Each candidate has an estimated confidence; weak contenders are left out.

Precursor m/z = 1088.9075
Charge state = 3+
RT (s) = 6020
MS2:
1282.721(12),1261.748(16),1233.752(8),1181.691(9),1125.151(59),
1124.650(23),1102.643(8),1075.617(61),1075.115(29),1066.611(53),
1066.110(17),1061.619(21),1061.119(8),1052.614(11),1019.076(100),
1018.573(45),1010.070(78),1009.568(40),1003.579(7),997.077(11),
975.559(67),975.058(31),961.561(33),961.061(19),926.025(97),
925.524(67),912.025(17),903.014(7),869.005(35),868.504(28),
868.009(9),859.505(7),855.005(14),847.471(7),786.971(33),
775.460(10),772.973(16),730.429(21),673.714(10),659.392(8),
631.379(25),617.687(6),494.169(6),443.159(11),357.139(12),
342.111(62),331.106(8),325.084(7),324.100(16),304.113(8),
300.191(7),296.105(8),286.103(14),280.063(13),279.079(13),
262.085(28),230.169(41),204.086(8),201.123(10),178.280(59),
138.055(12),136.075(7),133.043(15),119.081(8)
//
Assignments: 342.11 y2 +C[Carbamidomethyl]Y | 443.16 y3 +T | 659.39 b4 | 847.47 b6 +ST | 1261.75 b8 +GK[TMT6plex] | 631.38 b8^2 | 730.43 b10^2 +PT | 786.97 b11^2 +L | 868.50 b12^2 +Y | 925.52 b13^2 +N | 975.06 b14^2 +V | 1018.57 b15^2 +S | 1075.12 b16^2 +L | 1124.65 b17^2 +V | 324.10 y2-H2O | 1009.57 b15-H2O^2 | 1010.07 b15-NH3^2 | 1066.11 b16-H2O^2 | 1066.61 b16-NH3^2 | 1233.75 a8 | 286.10 int SDT-H2O | 300.19 int VSL | 304.11 int SDT | 133.04 immonium C(cam) | 136.08 immonium Y | 230.17 whole tag | 869.01 b12^2 isotope | 926.03 b13^2 isotope | 975.56 b14^2 isotope | 1019.08 b15^2 isotope | 1075.62 b16^2 isotope | 1125.15 b17^2 isotope
What it could be:
  SVDK[TMT6plex]STGK[TMT6plex]PTLYNVSLVLSDTASTC[Carbamidomethyl]Y (prob. 99%)
PTMs: a TMT 6/10/11-plex tag on K4, a TMT 6/10/11-plex tag on K8 and carbamidomethylation on C25 | Formula: C137[13C]8H236N32[15N]2O48S | Calculated mass: 3263.7001 Da | Precursor mass error: +0.2 ppm | Share of listed intensity explained: 72% | Bond coverage: 13 of 25 | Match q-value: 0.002 | Protein match: Ig-like domain-containing protein (A0A8P0TLC0)

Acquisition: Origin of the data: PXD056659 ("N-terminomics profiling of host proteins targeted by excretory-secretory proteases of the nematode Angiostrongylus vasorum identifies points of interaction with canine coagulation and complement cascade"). Organisms in this study: Canis lupus familiaris and Angiostrongylus vasorum. The study asks which canine blood proteins are cleaved by excretory/secretory proteins (ESP, containing proteases) of the nematode Angiostrongylus vasorum. Plasma and serum from 5 healthy dogs were incubated with ESP or PBS. N-terminal peptides were enriched by TAILS with TMT10plex labelling, so each run holds all 10 samples of one material, injected in technical triplicate. Protease used: trypsin. MS instrument: Orbitrap Fusion Lumos | fragmentation: HCD.